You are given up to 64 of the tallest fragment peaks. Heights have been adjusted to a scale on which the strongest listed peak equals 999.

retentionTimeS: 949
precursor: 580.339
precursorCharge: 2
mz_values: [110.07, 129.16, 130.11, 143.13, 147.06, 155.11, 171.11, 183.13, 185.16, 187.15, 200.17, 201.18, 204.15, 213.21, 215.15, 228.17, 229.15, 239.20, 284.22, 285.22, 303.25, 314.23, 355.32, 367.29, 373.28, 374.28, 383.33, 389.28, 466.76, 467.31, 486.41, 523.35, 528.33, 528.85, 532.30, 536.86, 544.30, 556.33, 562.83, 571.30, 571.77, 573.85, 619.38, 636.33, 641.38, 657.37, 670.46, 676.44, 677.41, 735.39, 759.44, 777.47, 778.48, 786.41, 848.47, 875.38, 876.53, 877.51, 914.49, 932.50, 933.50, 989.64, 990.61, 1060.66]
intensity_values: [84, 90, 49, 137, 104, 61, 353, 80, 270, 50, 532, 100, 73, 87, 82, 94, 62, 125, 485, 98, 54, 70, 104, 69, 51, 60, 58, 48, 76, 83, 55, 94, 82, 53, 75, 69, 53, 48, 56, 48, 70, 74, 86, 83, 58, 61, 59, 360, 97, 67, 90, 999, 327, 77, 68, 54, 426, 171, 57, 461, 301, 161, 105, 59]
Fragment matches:
m/z 147.06: y(1)
m/z 204.15: y(2)
m/z 374.28: y(4)
m/z 532.30: y(6)
m/z 619.38: y(7)
m/z 676.44: y(8)
m/z 777.47: y(9)
m/z 389.28: y(9) 2+
m/z 876.53: y(10)
m/z 989.64: y(11)
m/z 1060.66: y(12)
m/z 171.11: b(2)
m/z 284.22: b(3)
m/z 383.33: b(4)
m/z 786.41: b(9)
m/z 129.16: y(1)-H2O
m/z 187.15: y(2)-NH3
m/z 759.44: y(9)-H2O
m/z 467.31: b(5)-NH3
m/z 523.35: b(6)-H2O
m/z 143.13: a(2)
m/z 355.32: a(4)
m/z 677.41: y(8) iso1
m/z 778.48: y(9) iso1
m/z 877.51: y(10) iso1
m/z 990.61: y(11) iso1
Peptide matches:
- VALVTGSGTGIGK [confident]
Elemental formula: C50H90N14O17
Calculated monoisotopic mass: 1158.6608 Da
Bonds covered: 10 of 12
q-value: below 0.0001
Taxon: Nitrosopumilus maritimus
Order not fixed by the main ion series: G8-T9, G10-I11

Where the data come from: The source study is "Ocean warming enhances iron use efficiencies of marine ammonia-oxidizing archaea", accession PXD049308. Organism(s): Nitrosopumilus maritimus SCM1. The sample: strain: SCM1; material: whole cells; medium: trace metal clean medium with 1 mM ammonia. Proteins were proteolysed with trypsin. The mass spectrometer was Orbitrap Fusion. The fragment scans are low resolution (about ±0.5 m/z).